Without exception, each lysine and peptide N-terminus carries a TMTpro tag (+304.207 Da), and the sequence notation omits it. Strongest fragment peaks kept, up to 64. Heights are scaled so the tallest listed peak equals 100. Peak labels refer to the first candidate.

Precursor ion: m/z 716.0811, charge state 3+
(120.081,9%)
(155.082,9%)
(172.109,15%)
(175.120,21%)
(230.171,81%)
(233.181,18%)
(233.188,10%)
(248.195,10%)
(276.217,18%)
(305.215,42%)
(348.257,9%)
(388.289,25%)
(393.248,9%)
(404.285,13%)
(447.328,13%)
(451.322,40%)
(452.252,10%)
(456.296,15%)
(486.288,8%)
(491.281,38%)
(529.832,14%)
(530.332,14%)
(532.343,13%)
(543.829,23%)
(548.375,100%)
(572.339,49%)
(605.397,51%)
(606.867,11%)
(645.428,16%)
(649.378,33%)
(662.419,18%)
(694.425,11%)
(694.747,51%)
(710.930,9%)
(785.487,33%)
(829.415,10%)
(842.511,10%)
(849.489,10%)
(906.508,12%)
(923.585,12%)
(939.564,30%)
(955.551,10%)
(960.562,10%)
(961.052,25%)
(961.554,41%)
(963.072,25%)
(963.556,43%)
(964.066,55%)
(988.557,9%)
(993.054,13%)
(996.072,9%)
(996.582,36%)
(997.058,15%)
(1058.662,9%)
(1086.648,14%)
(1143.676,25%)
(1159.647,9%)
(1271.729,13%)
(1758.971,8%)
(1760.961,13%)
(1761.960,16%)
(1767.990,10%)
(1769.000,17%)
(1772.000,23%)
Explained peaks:
mz,ion
451.322,y1 +K
548.375,y2 +P
605.397,y3 +G
849.489,y5 +PM[Oxidation]
906.508,y6 +G
491.281,b2 +AD
923.585,b3 +K
1086.648,b4 +Y
543.829,b4^2
1143.676,b5 +G
572.339,b5^2
649.378,b7^2 +PG
785.487,y5-CH4SO
842.511,y6-CH4SO
939.564,y7-CH4SO
996.582,y8-CH4SO
1159.647,y9-CH4SO
348.257,a1
694.747,prec-CH4SO^3
305.215,cleaved tag
Interpretation: ADKYGPGPM[Oxidation]GPK
Est. probability: 0.99
Also possible: none
Chemical formula: C78[13C]21H159N17[15N]6O26S | Bonds covered: 9 of 11 | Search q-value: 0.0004 | Protein match: Protein bassoon (Bsn, O88737) | Observed mass: 2145.221 Da | Order not fixed by the main ion series: A1-D2, P8-M9

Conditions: The sample material stems from Mus musculus. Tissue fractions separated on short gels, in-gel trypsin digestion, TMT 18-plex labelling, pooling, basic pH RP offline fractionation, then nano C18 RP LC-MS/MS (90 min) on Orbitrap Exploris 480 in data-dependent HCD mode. Experimental condition: run type: fraction series; material: cerebellum; fraction: 20. The proteins were cleaved with trypsin. Instrument: Orbitrap Exploris 480; fragmentation: HCD.